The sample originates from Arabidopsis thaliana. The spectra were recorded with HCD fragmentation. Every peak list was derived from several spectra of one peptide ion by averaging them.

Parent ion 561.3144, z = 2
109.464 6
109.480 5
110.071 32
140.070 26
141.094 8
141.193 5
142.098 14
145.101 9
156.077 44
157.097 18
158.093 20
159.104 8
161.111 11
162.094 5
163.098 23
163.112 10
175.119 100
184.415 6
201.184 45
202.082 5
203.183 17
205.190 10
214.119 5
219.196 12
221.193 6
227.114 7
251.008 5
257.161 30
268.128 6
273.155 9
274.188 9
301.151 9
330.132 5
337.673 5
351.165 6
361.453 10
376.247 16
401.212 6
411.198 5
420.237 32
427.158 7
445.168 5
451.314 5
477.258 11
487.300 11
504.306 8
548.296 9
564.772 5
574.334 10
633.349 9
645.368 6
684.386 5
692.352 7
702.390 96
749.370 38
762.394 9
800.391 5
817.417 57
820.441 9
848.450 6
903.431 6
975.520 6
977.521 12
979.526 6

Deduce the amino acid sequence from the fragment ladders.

With m/z 561.3144 and charge 2+, the precursor has a neutral mass of 1120.614 Da.

y series, read from the C-terminus, beginning at water plus a proton (19.018):
y1 175.119: +156.101 = R
y2 274.188: +99.069 = V
y? 487.300: +213.112 = a gap, perhaps G + R, or N + V
y? 574.334: +87.034 = S
y? 645.368: +71.034 = A
y? 702.390: +57.022 = G
From: last y ion; to: whole peptide (MH+); difference: 419.23 = D with the terminal +304.21

Series: b; read from: N-terminus; start: a proton (1.007):
b1 420.237: +419.230 = D with the terminal +304.21
b2 477.258: +57.021 = G
b3 548.296: +71.038 = A
b5 692.352: +144.056 = a gap, perhaps G + S
b6 749.370: +57.018 = G
b7 848.450: +99.080 = V
From: last b ion; to: whole peptide (MH+ - H2O); difference: 255.16 = a gap, perhaps R + V

Between the cleavages of b 692.352 and y 487.300, by the precursor mass: 57.02 = G

The peptide (itraq8)-DGASGGVVR is the match, with a theoretical mass of 1120.614 Da.

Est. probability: 99%
Fragment annotation:
y1	175.119
y2	274.188
y5	487.300
y6	574.334
y7	645.368
y8	702.390
b1	420.237
b2	477.258
b3	548.296
b5	692.352
b6	749.370
b7	848.450
y1-NH3	158.093
y2-NH3	257.161
y8-H2O	684.386
a7	820.441
internal-GV	157.097
internal-SGG	202.082
internal-GGV	214.119
internal-SGGV	301.151